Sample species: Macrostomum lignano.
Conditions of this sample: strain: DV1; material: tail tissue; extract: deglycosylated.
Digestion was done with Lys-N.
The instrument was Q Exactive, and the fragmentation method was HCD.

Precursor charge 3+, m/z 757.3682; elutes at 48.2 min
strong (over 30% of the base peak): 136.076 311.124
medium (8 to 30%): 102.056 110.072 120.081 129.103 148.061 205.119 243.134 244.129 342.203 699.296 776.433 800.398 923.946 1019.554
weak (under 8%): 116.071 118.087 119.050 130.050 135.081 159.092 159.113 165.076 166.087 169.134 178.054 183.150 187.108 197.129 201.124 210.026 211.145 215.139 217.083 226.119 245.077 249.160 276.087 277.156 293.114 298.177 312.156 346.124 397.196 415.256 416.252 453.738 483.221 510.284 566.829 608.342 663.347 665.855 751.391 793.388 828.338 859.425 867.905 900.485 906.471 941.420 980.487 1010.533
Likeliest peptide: KDPDLSHLLPVDGNTDELYE (prob. 99%)
Modifications: none
Explained intensity: 67%
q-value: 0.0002
Neutral mass: 2269.083 Da
Peak identities:
148.061  y1+
311.124  y2+
244.129  b2+
793.388  b7+
397.196  b7++
906.471  b8+
453.738  b8++
1019.554  b9+
510.284  b9++
608.342  b11++
665.855  b12++
751.391  b14++
859.425  b16++
923.946  b17++
980.487  b18++
130.050  y1-H2O+
293.114  y2-H2O+
226.119  b2-H2O+
169.134  int. PV-CO
183.150  int. LP-CO
197.129  int. PV
201.124  int. LS
211.145  int. LP
215.139  int. EL-CO
217.083  int. TD
243.134  int. EL
245.077  int. DE
249.160  int. LY-CO
277.156  int. LY
312.156  int. PVD
346.124  int. TDE
483.221  int. PVDGN
663.347  int. PDLSHL
102.056  imm. E
110.072  imm. H
136.076  imm. Y